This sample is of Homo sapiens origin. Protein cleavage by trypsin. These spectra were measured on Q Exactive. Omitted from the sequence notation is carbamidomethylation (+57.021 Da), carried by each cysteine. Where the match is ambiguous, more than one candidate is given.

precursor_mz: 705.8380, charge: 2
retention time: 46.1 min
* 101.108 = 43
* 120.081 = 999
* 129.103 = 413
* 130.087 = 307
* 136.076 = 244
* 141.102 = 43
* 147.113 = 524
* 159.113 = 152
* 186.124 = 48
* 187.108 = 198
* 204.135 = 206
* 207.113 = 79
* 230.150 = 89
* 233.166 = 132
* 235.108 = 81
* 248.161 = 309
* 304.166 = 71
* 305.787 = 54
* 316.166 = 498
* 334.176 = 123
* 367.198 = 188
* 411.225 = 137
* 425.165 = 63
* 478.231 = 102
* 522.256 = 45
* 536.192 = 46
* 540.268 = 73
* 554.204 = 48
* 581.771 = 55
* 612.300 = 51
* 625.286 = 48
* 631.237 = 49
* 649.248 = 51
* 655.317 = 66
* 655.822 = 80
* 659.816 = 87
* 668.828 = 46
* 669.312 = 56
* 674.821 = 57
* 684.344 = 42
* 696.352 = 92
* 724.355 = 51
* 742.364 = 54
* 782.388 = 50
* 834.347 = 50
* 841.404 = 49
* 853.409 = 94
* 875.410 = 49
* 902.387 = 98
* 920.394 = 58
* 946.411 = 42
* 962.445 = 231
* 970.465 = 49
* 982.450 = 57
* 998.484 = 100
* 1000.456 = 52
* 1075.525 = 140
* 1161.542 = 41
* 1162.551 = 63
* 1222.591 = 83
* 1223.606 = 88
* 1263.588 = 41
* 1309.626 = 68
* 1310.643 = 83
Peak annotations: no ion series assigned
Assignment: no confident match
Observed mass: 1409.661 Da